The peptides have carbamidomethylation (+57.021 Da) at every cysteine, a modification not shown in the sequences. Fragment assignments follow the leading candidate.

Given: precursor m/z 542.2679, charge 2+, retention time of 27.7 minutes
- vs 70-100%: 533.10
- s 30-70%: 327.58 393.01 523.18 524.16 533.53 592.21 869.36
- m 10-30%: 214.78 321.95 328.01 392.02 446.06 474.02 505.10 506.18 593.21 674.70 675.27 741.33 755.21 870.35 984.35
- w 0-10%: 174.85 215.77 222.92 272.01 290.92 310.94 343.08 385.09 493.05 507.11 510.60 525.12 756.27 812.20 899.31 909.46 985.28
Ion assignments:
290.92 y3
392.02 y4
505.10 y5
592.21 y6
755.21 y7
812.20 y8
869.36 y9
984.35 y10
493.05 y10++
272.01 b3
310.94 b4-H2O
474.02 b5-H2O
533.10 precursor-H2O++
593.21 y6 isotope
756.27 y7 isotope
870.35 y9 isotope
985.28 y10 isotope
Best match: VDGGYSLTGSK, 99%
Elemental formula: C46H74N12O18
Error: -2.9 ppm
Explained intensity: 48%
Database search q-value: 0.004
Neutral mass: 1082.521 Da
Residues whose order the peaks leave open: G9-K11

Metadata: The material is from Rhizobium cf. leguminosarum. Sample details: material: whole cell lysate; treatment: sulfoquinovose. Protease for the digest: trypsin. Measured on LTQ Orbitrap Elite (CID). The fragment scans are low resolution (about ±0.5 m/z).